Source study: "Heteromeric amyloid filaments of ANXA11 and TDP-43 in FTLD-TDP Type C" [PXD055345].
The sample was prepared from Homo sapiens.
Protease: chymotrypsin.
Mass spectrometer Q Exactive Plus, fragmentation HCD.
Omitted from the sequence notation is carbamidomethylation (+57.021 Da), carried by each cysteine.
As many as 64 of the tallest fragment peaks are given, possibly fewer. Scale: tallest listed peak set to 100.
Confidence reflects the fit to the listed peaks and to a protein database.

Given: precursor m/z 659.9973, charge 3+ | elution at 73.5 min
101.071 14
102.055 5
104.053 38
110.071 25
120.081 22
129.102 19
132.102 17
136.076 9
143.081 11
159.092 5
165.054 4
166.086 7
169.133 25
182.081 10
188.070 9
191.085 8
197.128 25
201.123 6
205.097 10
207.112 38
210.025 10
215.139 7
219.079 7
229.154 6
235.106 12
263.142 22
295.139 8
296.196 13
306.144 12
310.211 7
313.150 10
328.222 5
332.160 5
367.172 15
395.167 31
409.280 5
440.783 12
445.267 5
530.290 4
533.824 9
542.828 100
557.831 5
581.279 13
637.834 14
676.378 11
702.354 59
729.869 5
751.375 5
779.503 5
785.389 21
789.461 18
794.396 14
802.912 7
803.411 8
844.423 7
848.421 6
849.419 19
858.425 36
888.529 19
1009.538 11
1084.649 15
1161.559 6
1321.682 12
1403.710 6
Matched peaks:
132.102 y1+ +L
263.142 y2+ +M
395.167 b4+
637.834 b12++
1403.710 b13+ +E
702.354 b13++
794.396 b15++ +PS
858.425 b16++ +Q
785.389 b15-H2O++
849.419 b16-H2O++
367.172 a4+
295.139 int. PTN-H2O
313.150 int. PTN
101.071 imm(Q)
102.055 imm(E)
104.053 imm(M)
110.071 imm(H)
Ranking:
1. DAAHPTNVQRLAEPSQML | probable
Elemental formula: C83H136N26O28S | Theoretical neutral mass: 1976.9738 Da | Precursor error: -1.9 ppm | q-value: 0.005 | From protein: Catenin beta-1 (CTNNB1, P35222) | Position in protein: 115-132 | Species: Homo sapiens | Measured neutral mass: 1976.970 Da | Residues the ladder does not order: D1-H4, P5-A12, P14-S15
Further peaks fit a co-eluting peptide: SFPVVIKNKTW (2+), giving y1+ 205.097, b2+ 235.106, y2+ 306.144, b3+ 332.160, y5+ 676.378, y6+ 789.461, y7+ 888.529, y9+ 1084.649